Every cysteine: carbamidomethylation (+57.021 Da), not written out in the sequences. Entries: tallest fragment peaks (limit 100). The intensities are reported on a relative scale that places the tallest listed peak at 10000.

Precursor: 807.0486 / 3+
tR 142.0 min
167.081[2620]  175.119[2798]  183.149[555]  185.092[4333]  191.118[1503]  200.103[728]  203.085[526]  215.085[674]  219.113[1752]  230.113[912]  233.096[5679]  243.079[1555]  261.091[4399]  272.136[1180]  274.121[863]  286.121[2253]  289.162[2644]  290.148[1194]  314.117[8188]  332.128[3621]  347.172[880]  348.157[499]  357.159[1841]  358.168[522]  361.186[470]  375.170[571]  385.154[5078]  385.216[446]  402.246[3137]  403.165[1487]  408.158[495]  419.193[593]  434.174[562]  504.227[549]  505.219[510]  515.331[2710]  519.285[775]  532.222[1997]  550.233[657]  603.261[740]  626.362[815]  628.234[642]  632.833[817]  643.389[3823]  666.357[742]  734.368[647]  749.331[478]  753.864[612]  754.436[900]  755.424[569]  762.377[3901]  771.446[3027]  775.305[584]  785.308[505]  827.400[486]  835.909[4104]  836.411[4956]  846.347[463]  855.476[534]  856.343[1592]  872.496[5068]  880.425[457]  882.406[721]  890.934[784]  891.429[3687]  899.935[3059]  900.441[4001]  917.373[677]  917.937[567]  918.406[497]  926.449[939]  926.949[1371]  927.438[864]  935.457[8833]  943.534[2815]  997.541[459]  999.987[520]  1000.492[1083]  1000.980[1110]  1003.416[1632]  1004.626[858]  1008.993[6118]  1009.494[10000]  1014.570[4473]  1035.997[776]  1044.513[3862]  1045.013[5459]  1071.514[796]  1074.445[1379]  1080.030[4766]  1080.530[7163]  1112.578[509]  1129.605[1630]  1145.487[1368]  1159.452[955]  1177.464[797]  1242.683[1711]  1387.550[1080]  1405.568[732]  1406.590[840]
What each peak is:
* 175.119 = y1+ +R
* 289.162 = y2+ +N
* 402.246 = y3+ +L
* 515.331 = y4+ +L
* 643.389 = y5+ +Q
* 771.446 = y6+ +Q
* 872.496 = y7+ +T
* 943.534 = y8+ +A
* 1014.570 = y9+ +A
* 1129.605 = y10+ +D
* 1242.683 = y11+ +L
* 762.377 = y14++ +GSD(+21.98)
* 835.909 = y15++ +F
* 899.935 = y16++ +Q
* 935.457 = y17++ +A
* 1008.993 = y18++ +F
* 1044.513 = y19++ +A
* 1080.030 = y20++ +A
* 261.091 = b2+ +EM
* 332.128 = b3+ +A
* 403.165 = b4+ +A
* 550.233 = b5+ +F
* 749.331 = b7+ +AQ
* 1177.464 = b11+
* 1405.568 = b13+ +LD
* 272.136 = y2-NH3+
* 385.216 = y3-NH3+
* 626.362 = y5-NH3+
* 855.476 = y7-NH3+
* 997.541 = y9-NH3+
* 1112.578 = y10-NH3+
* 753.864 = y14-NH3++
* 827.400 = y15-NH3++
* 890.934 = y16-H2O++
* 891.429 = y16-NH3++
* 926.449 = y17-H2O++
* 926.949 = y17-NH3++
* 999.987 = y18-H2O++
* 1035.997 = y19-NH3++
* 1071.514 = y20-NH3++
* 243.079 = b2-H2O+
* 314.117 = b3-H2O+
* 385.154 = b4-H2O+
* 532.222 = b5-H2O+
* 603.261 = b6-H2O+
* 1159.452 = b11-H2O+
* 1387.550 = b13-H2O+
* 233.096 = a2+
* 375.170 = a4+
* 191.118 = int(AF-CO)
* 200.103 = int(AQ)
* 203.085 = int(MA)
* 219.113 = int(AF)
* 230.113 = int(TQ)
* 274.121 = int(MAA)
* 290.148 = int(AAF)
* 347.172 = int(FAQ)
* 361.186 = int(AAFA)
* 836.411 = y15++ 13C
* 900.441 = y16++ 13C
* 1000.492 = y18-H2O++ 13C
* 1009.494 = y18++ 13C
* 1045.013 = y19++ 13C
* 1080.530 = y20++ 13C
Sequence: EMAAFAQFGSDLDAATQQLLNR with a sodium ion in place of a proton (+21.982 Da); the site is not settled
Est. probability: 90%
From protein: ATP synthase subunit alpha (atpA, Q5LNN9); Position in protein: 401-422

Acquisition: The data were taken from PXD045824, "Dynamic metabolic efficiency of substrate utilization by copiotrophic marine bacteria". Species listed for the study: Alteromonas macleodii and Ruegeria pomeroyi DSS-3. Sample details: strain: DSS-3; material: cells; medium: acetate. Digest: trypsin. Acquisition was done on Orbitrap Fusion.